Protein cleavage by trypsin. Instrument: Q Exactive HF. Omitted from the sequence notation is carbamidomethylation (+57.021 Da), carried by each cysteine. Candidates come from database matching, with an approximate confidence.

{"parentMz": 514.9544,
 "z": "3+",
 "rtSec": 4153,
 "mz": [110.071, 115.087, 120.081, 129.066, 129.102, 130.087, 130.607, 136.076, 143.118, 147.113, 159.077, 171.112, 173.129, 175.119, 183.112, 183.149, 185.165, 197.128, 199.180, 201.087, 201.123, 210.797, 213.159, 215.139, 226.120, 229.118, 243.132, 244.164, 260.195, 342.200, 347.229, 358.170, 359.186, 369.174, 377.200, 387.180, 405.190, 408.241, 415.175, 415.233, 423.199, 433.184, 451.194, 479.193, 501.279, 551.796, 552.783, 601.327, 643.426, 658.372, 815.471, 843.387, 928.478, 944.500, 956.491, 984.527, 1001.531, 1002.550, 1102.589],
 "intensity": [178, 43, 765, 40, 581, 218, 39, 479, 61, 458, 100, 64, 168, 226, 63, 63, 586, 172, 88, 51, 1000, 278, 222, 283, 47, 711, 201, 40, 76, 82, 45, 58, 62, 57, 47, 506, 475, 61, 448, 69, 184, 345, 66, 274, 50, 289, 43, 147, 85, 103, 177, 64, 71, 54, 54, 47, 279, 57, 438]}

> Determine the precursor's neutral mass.
Multiplying (m/z − 1.00728) by 3 gives a neutral mass of 1541.841 Da.

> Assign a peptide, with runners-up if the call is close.
VELVTGEGDRLNLK [firm]

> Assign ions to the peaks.
129.102 = y1-H2O | 130.087 = y1-NH3 | 147.113 = y1 | 201.123 = a2 | 229.118 = b2 | 244.164 = y4^2 | 260.195 = y2 | 342.200 = b3 | 408.241 = y7^2 | 501.279 = y9^2 | 551.796 = y10^2 | 601.327 = y11^2 | 643.426 = y5 | 815.471 = y7 | 944.500 = y8 | 984.527 = y9-NH3 | 1001.531 = y9 | 1102.589 = y10

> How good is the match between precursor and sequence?
Computed m/z 514.9544, giving 0.0 ppm error.